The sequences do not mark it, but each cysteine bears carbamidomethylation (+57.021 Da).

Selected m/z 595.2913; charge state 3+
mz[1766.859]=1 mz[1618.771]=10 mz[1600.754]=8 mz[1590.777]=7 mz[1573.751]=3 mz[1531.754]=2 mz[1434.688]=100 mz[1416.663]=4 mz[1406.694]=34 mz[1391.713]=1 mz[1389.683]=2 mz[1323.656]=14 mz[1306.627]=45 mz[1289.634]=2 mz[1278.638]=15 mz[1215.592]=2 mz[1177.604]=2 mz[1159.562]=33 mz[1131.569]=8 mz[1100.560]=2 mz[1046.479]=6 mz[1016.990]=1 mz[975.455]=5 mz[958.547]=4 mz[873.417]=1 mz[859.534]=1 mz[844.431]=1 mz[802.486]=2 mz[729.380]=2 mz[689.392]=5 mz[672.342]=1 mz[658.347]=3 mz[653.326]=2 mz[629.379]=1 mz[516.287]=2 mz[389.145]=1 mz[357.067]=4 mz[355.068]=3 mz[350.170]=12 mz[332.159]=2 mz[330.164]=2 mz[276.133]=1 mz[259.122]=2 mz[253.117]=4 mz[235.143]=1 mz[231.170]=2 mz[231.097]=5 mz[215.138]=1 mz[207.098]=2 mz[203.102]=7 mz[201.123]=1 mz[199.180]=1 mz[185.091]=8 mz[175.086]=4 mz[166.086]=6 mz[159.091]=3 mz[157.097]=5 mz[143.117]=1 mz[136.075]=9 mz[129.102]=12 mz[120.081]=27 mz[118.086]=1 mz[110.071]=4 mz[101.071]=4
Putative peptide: ERFRCPEALFQPSF (50%) or ERFRCPEAIFQPSF (50%)
The sequence fits with Ile and with Leu.
Precursor neutral mass: 1782.852 Da
Assignments (top candidate):
mz[1766.859]=1(unassigned) mz[1618.771]=10(b13) mz[1600.754]=8(b13-18) mz[1590.777]=7(a13) mz[1573.751]=3(unassigned) mz[1531.754]=2(b12) mz[1434.688]=100(b11) mz[1416.663]=4(unassigned) mz[1406.694]=34(a11) mz[1391.713]=1(unassigned) mz[1389.683]=2(unassigned) mz[1323.656]=14(unassigned) mz[1306.627]=45(b10) mz[1289.634]=2(unassigned) mz[1278.638]=15(a10) mz[1215.592]=2(unassigned) mz[1177.604]=2(unassigned) mz[1159.562]=33(b9) mz[1131.569]=8(a9) mz[1100.560]=2(unassigned) mz[1046.479]=6(b8) mz[1016.990]=1(unassigned) mz[975.455]=5(unassigned) mz[958.547]=4(unassigned) mz[873.417]=1(unassigned) mz[859.534]=1(unassigned) mz[844.431]=1(unassigned) mz[802.486]=2(unassigned) mz[729.380]=2(unassigned) mz[689.392]=5(unassigned) mz[672.342]=1(unassigned) mz[658.347]=3(unassigned) mz[653.326]=2(unassigned) mz[629.379]=1(unassigned) mz[516.287]=2(unassigned) mz[389.145]=1(unassigned) mz[357.067]=4(unassigned) mz[355.068]=3(unassigned) mz[350.170]=12(y3) mz[332.159]=2(y3-18) mz[330.164]=2(unassigned) mz[276.133]=1(internal FQ) mz[259.122]=2(unassigned) mz[253.117]=4(y2) mz[235.143]=1(unassigned) mz[231.170]=2(unassigned) mz[231.097]=5(unassigned) mz[215.138]=1(unassigned) mz[207.098]=2(unassigned) mz[203.102]=7(unassigned) mz[201.123]=1(unassigned) mz[199.180]=1(unassigned) mz[185.091]=8(internal PS) mz[175.086]=4(unassigned) mz[166.086]=6(y1) mz[159.091]=3(unassigned) mz[157.097]=5(internal PS-28) mz[143.117]=1(unassigned) mz[136.075]=9(unassigned) mz[129.102]=12(unassigned) mz[120.081]=27(imm F) mz[118.086]=1(unassigned) mz[110.071]=4(unassigned) mz[101.071]=4(imm Q)

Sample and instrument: Taxon: Mus musculus. The sample: extract: 80% acetonitrile supernatant, HLB solid phase extraction, reduced and alkylated peptides. The analysis was done without digesting the sample with a protease. Data acquired on Q Exactive.